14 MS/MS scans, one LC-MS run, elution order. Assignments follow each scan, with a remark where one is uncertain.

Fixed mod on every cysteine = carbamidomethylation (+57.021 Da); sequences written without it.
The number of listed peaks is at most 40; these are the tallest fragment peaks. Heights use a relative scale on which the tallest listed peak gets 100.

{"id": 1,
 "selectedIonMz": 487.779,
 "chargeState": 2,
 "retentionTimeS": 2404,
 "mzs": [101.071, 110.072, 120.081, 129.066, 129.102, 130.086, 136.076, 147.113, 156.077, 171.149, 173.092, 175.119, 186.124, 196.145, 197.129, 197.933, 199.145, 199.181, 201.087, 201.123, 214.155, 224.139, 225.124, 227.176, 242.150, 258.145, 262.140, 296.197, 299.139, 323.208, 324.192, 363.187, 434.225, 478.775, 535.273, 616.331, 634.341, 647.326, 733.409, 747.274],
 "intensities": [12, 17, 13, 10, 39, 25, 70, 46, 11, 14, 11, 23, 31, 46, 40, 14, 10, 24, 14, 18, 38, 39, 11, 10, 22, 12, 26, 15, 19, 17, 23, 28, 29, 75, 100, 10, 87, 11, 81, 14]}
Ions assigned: 101.071 -> a1 | 129.102 -> y1-H2O | 130.086 -> y1-NH3 | 147.113 -> y1 | 171.149 -> internal VV-CO | 173.092 -> internal TA | 199.145 -> internal VV | 201.123 -> internal VT | 214.155 -> a2 | 224.139 -> b2-H2O | 225.124 -> b2-NH3 | 242.150 -> b2 | 262.140 -> y2 | 323.208 -> b3-H2O | 324.192 -> b3-NH3 | 363.187 -> y3 | 434.225 -> y4 | 478.775 -> precursor-H2O^2 | 535.273 -> y5 | 616.331 -> y6-H2O | 634.341 -> y6 | 733.409 -> y7
Assignment: QLVVTATDK
Chance of being right: 0.99

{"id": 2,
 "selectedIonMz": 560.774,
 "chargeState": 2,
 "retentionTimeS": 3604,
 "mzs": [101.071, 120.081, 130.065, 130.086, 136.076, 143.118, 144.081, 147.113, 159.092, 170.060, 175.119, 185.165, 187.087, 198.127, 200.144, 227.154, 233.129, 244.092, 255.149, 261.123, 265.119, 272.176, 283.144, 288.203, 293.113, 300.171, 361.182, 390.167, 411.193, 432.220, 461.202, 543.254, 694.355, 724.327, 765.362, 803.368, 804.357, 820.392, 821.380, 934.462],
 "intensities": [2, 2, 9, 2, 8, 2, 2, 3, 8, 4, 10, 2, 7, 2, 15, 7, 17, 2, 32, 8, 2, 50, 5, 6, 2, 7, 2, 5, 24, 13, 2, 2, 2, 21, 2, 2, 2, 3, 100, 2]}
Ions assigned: 136.076 -> Y immonium | 159.092 -> W immonium | 175.119 -> y1 | 233.129 -> internal PY-CO | 261.123 -> internal PY | 265.119 -> internal YE-CO | 272.176 -> a2 | 293.113 -> internal YE | 300.171 -> b2 | 361.182 -> y3 | 390.167 -> internal PYE | 411.193 -> y7^2 | 432.220 -> y4 | 461.202 -> internal PYEA | 543.254 -> y5-H2O | 724.327 -> y6 | 803.368 -> y7-H2O | 804.357 -> y7-NH3 | 821.380 -> y7 | 934.462 -> y8
Assignment: WLPYEAGQ(deam)R
Chance of being right: 0.99

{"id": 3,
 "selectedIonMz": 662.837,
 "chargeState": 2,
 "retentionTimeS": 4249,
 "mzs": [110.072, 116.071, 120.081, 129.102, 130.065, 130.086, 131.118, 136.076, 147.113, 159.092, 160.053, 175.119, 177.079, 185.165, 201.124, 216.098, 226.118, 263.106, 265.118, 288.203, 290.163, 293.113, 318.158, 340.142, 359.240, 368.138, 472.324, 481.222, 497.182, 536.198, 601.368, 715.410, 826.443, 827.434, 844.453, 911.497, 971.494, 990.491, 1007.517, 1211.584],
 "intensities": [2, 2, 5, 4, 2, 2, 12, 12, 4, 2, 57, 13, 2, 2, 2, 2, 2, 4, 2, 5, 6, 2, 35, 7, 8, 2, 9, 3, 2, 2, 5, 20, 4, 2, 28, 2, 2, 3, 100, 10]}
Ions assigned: 136.076 -> Y immonium | 175.119 -> y1 | 265.118 -> internal YE-CO | 288.203 -> y2 | 293.113 -> internal YE | 359.240 -> y3 | 472.324 -> y4 | 536.198 -> internal YENE | 601.368 -> y5 | 715.410 -> y6 | 826.443 -> y7-H2O | 827.434 -> y7-NH3 | 844.453 -> y7 | 990.491 -> y8-NH3 | 1007.517 -> y8
Assignment: (ac)-M(ox)KYENELALR
Chance of being right: 0.90

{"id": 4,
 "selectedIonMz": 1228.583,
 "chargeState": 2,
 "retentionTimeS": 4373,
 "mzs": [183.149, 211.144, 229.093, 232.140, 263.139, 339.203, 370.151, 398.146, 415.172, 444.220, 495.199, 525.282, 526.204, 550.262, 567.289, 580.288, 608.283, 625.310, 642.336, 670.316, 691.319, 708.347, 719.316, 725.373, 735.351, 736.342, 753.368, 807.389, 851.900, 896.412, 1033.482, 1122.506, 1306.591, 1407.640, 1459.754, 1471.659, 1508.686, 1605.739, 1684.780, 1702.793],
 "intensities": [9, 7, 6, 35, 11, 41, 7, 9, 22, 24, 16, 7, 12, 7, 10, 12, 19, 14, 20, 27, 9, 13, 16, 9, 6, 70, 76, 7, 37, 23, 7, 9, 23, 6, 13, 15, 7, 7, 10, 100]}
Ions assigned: 183.149 -> internal PL-CO | 211.144 -> internal PL | 229.093 -> internal GGN | 232.140 -> y2 | 339.203 -> internal PLQ | 398.146 -> b4-NH3 | 415.172 -> b4 | 444.220 -> y4 | 495.199 -> b5-NH3 | 608.283 -> b6-NH3 | 625.310 -> b6 | 670.316 -> y6 | 725.373 -> a7 | 735.351 -> b7-H2O | 736.342 -> b7-NH3 | 753.368 -> b7 | 851.900 -> y16^2 | 896.412 -> y8 | 1122.506 -> y10 | 1306.591 -> y12 | 1407.640 -> y13 | 1508.686 -> y14 | 1605.739 -> y15 | 1684.780 -> y16-H2O | 1702.793 -> y16
Assignment: WGGNPLQPPTTPSPEPEPEPDGR isolated at M+1
Chance of being right: 0.90

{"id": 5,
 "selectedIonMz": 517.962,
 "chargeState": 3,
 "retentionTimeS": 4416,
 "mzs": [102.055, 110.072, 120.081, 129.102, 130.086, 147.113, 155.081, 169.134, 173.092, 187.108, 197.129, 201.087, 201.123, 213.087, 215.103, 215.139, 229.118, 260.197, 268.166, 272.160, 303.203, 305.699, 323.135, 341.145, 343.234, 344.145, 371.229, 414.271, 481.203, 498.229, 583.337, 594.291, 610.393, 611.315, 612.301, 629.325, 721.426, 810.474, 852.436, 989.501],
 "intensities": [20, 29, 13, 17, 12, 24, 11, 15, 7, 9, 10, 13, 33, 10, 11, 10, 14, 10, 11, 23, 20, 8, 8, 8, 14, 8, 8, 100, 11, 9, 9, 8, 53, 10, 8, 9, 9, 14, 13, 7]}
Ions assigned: 102.055 -> a1 | 129.102 -> y1-H2O | 130.086 -> y1-NH3 | 147.113 -> y1 | 155.081 -> internal PG | 169.134 -> internal PV-CO | 173.092 -> internal AE-CO | 197.129 -> internal PV | 201.087 -> internal AE | 213.087 -> b2-H2O | 260.197 -> y2 | 268.166 -> internal PGI | 305.699 -> y6^2 | 414.271 -> y4 | 498.229 -> b4-H2O | 610.393 -> y6 | 611.315 -> b5-H2O | 612.301 -> b5-NH3 | 629.325 -> b5 | 721.426 -> y7-H2O | 810.474 -> y8
Assignment: ETQ(deam)RLLAEPVPGIK
Chance of being right: 0.80
Also possible: ETQR(cit)LLAEPVPGIK (0.05)
The site of the modification is ambiguous.

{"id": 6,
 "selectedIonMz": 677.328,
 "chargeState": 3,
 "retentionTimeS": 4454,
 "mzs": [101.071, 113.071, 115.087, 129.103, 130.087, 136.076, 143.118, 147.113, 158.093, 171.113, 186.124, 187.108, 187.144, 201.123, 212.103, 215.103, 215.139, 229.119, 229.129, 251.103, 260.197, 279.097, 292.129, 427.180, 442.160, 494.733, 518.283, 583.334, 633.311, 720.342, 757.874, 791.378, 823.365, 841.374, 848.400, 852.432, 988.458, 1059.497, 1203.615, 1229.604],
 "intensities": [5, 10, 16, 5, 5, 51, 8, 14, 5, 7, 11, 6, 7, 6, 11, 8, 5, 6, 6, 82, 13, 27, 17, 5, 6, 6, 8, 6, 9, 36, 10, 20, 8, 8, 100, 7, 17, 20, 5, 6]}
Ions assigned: 101.071 -> Q immonium | 129.103 -> y1-H2O | 130.087 -> y1-NH3 | 136.076 -> Y immonium | 143.118 -> internal LG-CO | 147.113 -> y1 | 171.113 -> internal LG | 187.144 -> internal TL-CO | 215.139 -> internal TL | 229.129 -> internal AR(cit) | 251.103 -> a2 | 260.197 -> y2 | 279.097 -> b2 | 292.129 -> internal YQ | 442.160 -> b3 | 494.733 -> y9-NH3^2 | 518.283 -> y4 | 633.311 -> y5 | 720.342 -> y6 | 791.378 -> y7 | 823.365 -> b7-H2O | 841.374 -> b7 | 848.400 -> y8 | 988.458 -> y9-NH3 | 1059.497 -> y10-NH3 | 1229.604 -> y12-NH3
Assignment: DYYQTLGLAR(cit)GASDEEIK
Chance of being right: 0.99

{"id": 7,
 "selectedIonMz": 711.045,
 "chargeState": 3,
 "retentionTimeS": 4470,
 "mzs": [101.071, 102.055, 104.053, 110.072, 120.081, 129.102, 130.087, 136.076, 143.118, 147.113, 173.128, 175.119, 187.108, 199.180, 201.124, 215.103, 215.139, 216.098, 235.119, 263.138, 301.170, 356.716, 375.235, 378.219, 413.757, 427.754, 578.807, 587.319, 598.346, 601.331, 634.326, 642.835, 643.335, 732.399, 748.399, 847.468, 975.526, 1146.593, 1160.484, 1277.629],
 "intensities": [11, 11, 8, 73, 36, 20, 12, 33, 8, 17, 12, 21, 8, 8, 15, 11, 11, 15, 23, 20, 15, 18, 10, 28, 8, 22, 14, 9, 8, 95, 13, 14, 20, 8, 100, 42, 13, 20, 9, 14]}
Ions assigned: 101.071 -> Q immonium | 102.055 -> E immonium | 104.053 -> M immonium | 110.072 -> H immonium | 120.081 -> F immonium | 173.128 -> internal VT-CO | 175.119 -> y1 | 201.124 -> internal VT | 235.119 -> b2 | 301.170 -> y5^2 | 375.235 -> y3 | 378.219 -> b6^2 | 427.754 -> b7^2 | 578.807 -> b10^2 | 598.346 -> b5 | 601.331 -> y5 | 634.326 -> b11-NH3^2 | 642.835 -> b11^2 | 643.335 -> b11^2 iso1 | 748.399 -> y6 | 847.468 -> y7 | 975.526 -> y8 | 1146.593 -> y10 | 1277.629 -> y11
Assignment: HPLLHR(cit)VMGNQVFPEVTR
Chance of being right: 0.95

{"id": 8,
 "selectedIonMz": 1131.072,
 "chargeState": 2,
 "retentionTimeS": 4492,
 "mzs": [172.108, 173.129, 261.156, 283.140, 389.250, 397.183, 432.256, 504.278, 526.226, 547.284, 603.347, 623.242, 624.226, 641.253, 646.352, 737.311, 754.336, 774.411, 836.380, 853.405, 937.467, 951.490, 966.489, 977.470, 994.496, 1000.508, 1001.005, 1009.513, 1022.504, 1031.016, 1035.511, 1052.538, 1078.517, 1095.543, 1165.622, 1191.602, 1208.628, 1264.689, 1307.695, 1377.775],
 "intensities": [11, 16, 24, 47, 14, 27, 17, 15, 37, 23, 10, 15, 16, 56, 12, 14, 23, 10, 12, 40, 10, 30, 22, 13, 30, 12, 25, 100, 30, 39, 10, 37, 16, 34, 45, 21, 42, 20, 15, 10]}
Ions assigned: 261.156 -> y2 | 283.140 -> internal PGQ | 389.250 -> y3 | 397.183 -> internal PGQN | 504.278 -> y4 | 526.226 -> internal PGQNE | 603.347 -> y5 | 641.253 -> internal PGQNED | 951.490 -> y8 | 1000.508 -> y18-H2O^2 | 1001.005 -> b18^2 | 1009.513 -> y18^2 | 1035.511 -> y9-NH3 | 1052.538 -> y9 | 1078.517 -> b10-H2O | 1165.622 -> y10 | 1191.602 -> b11-H2O | 1264.689 -> y11 | 1377.775 -> y12
Assignment: (carb)-SLPGQNEDLVLTGYQVDKNK
Chance of being right: 0.99

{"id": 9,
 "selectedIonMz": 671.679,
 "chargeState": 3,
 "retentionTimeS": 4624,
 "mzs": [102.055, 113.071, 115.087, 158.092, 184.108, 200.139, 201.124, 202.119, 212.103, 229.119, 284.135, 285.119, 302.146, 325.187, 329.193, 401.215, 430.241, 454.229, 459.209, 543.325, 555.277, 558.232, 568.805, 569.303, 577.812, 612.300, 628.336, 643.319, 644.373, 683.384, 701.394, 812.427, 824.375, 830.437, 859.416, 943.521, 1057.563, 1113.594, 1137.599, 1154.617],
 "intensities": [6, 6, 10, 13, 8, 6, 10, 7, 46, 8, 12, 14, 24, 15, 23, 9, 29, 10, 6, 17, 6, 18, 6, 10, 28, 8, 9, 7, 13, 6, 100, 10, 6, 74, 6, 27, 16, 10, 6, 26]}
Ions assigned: 102.055 -> E immonium | 158.092 -> y1-NH3 | 184.108 -> internal PN-CO | 201.124 -> internal DI-CO | 212.103 -> internal PN | 229.119 -> internal DI | 284.135 -> b3-H2O | 285.119 -> b3-NH3 | 302.146 -> b3 | 325.187 -> internal PNL | 329.193 -> y3 | 401.215 -> b4 | 430.241 -> y4 | 454.229 -> internal PNLE | 459.209 -> internal DIET | 543.325 -> y5 | 568.805 -> y11-H2O^2 | 569.303 -> y11-NH3^2 | 577.812 -> y11^2 | 612.300 -> b6-NH3 | 628.336 -> y12^2 | 644.373 -> y6 | 683.384 -> y7-H2O | 701.394 -> y7 | 812.427 -> y8-H2O | 830.437 -> y8 | 859.416 -> b8 | 943.521 -> y9 | 1057.563 -> y10 | 1137.599 -> y11-NH3 | 1154.617 -> y11
Assignment: GSR(cit)VDIETPNLEGTLTGPR
Chance of being right: 0.99

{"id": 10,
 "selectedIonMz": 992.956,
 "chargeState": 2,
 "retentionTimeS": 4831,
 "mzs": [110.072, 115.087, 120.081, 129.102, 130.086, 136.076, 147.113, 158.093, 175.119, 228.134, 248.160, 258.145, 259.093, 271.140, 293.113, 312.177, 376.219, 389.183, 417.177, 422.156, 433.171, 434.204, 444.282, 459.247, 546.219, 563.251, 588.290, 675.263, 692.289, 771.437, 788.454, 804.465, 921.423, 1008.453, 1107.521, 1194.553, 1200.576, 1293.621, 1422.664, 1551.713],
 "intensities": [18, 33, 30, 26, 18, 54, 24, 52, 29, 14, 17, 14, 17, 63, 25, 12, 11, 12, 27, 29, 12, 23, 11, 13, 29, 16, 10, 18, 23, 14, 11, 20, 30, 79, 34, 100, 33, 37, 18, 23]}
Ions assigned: 110.072 -> H immonium | 120.081 -> F immonium | 136.076 -> Y immonium | 158.093 -> y1-NH3 | 175.119 -> y1 | 259.093 -> internal EE | 293.113 -> internal YE | 312.177 -> y2 | 422.156 -> internal YEE | 459.247 -> y3 | 563.251 -> b4 | 588.290 -> y4 | 921.423 -> y7 | 1008.453 -> y8 | 1107.521 -> y9 | 1194.553 -> y10 | 1293.621 -> y11 | 1422.664 -> y12 | 1551.713 -> y13
Assignment: (carb)-ARYEEVSVSGFEEFHR
Chance of being right: 0.99

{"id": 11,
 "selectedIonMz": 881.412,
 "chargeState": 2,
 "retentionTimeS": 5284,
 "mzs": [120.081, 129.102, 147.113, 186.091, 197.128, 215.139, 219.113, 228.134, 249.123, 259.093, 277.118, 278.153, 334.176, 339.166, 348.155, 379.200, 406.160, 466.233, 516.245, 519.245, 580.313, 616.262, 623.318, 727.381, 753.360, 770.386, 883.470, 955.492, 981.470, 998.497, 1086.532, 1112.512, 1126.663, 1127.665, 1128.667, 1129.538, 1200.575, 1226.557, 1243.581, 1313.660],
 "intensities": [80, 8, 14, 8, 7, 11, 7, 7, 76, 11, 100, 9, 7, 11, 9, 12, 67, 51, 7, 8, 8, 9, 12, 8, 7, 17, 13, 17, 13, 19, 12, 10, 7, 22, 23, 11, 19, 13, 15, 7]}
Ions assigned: 120.081 -> F immonium | 129.102 -> y1-H2O | 147.113 -> y1 | 228.134 -> internal LN | 249.123 -> a2 | 259.093 -> internal EE | 277.118 -> b2 | 278.153 -> y2 | 379.200 -> y3 | 406.160 -> b3 | 466.233 -> y4 | 519.245 -> b4 | 616.262 -> b5-NH3 | 623.318 -> y5 | 753.360 -> y6-NH3 | 770.386 -> y6 | 883.470 -> y7 | 981.470 -> y8-NH3 | 998.497 -> y8 | 1112.512 -> y9-NH3 | 1129.538 -> y9 | 1226.557 -> y10-NH3 | 1243.581 -> y10
Assignment: FEELNMDLFR(cit)STMK
Chance of being right: 0.99

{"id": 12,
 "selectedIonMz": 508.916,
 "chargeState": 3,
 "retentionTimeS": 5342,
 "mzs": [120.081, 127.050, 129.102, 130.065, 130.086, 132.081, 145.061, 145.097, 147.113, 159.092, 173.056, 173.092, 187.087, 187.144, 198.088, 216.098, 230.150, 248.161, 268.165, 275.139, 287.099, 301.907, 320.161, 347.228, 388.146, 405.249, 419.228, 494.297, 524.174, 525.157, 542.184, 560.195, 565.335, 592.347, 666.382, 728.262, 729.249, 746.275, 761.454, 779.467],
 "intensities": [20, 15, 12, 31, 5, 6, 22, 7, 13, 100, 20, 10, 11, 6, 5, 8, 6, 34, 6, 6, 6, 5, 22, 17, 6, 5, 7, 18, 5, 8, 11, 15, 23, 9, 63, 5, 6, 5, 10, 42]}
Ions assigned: 120.081 -> F immonium | 129.102 -> y1-H2O | 130.086 -> y1-NH3 | 145.061 -> a2 | 145.097 -> internal TA-CO | 147.113 -> y1 | 159.092 -> W immonium | 173.056 -> b2 | 173.092 -> internal TA | 230.150 -> y2-H2O | 248.161 -> y2 | 287.099 -> b3 | 320.161 -> internal TAF | 347.228 -> y3 | 388.146 -> internal NGN(deam)T | 419.228 -> internal TAFV | 494.297 -> y4 | 542.184 -> b6-H2O | 560.195 -> b6 | 565.335 -> y5 | 666.382 -> y6 | 728.262 -> b7-H2O | 729.249 -> b7-NH3 | 746.275 -> b7 | 761.454 -> y7-H2O | 779.467 -> y7
Assignment: DGNGN(deam)TWLTAFVTK
Chance of being right: 0.50
Also possible: DGN(deam)GNTWLTAFVTK (0.50)
The site of the modification is ambiguous.

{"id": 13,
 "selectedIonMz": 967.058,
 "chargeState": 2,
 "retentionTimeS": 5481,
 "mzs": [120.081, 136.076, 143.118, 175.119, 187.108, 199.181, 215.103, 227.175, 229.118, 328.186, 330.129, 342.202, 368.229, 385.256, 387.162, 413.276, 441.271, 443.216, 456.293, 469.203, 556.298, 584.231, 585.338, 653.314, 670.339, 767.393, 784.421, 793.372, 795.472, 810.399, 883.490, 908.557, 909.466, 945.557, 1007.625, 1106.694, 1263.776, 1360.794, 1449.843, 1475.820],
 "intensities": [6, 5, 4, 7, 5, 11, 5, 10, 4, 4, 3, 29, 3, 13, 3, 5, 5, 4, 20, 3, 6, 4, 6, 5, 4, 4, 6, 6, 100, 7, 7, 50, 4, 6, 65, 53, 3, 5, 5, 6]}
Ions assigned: 175.119 -> y1 | 187.108 -> internal DV-CO | 199.181 -> a2 | 215.103 -> internal DV | 227.175 -> b2 | 229.118 -> internal LD | 328.186 -> internal LDV | 330.129 -> internal DVD | 342.202 -> b3 | 368.229 -> y3-NH3 | 385.256 -> y3 | 387.162 -> internal DNR(cit) | 413.276 -> a4 | 441.271 -> b4 | 443.216 -> internal LDVD | 456.293 -> y4 | 556.298 -> b5 | 585.338 -> y5 | 653.314 -> b6-NH3 | 670.339 -> b6 | 795.472 -> y7 | 810.399 -> b7-NH3 | 908.557 -> y8 | 909.466 -> b8-NH3 | 1007.625 -> y9 | 1106.694 -> y10 | 1263.776 -> y11 | 1360.794 -> y12-NH3 | 1475.820 -> y13-NH3
Assignment: LLDVDNR(cit)VVLPIEAPIR
Chance of being right: 0.99

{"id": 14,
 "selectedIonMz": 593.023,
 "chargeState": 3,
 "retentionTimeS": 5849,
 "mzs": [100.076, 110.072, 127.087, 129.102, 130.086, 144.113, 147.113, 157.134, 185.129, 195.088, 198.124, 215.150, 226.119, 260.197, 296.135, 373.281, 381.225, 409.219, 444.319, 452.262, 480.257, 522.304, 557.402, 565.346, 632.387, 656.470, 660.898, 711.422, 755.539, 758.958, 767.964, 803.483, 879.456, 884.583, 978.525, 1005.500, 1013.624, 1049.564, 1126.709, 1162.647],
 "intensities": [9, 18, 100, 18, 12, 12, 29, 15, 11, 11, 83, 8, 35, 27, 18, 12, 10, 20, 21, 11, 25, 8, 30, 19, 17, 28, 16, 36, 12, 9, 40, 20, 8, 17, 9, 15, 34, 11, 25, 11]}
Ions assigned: 110.072 -> H immonium | 129.102 -> y1-H2O | 130.086 -> y1-NH3 | 144.113 -> a1 | 147.113 -> y1 | 157.134 -> internal AL-CO | 185.129 -> internal AL | 195.088 -> internal GH | 215.150 -> a2 | 226.119 -> b2-NH3 | 260.197 -> y2 | 296.135 -> internal TGH | 373.281 -> y3 | 409.219 -> internal LTGH | 444.319 -> y4 | 557.402 -> y5 | 632.387 -> y11^2 | 656.470 -> y6 | 660.898 -> y12^2 | 711.422 -> y13^2 | 755.539 -> y7 | 758.958 -> y14-H2O^2 | 767.964 -> y14^2 | 803.483 -> y15^2 | 884.583 -> y8 | 1005.500 -> b9-NH3 | 1013.624 -> y9 | 1126.709 -> y10
Assignment: (carb)-KALTGHLEEVVLALLK
Chance of being right: 0.99

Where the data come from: The sample comes from Homo sapiens. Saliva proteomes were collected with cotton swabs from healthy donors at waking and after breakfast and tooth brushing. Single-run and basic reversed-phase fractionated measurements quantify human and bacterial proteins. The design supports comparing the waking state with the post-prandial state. Conditions of this sample: material: saliva; clinical group: healthy; fraction: 4. Digestion: trypsin. Note that fragmentation was by HCD.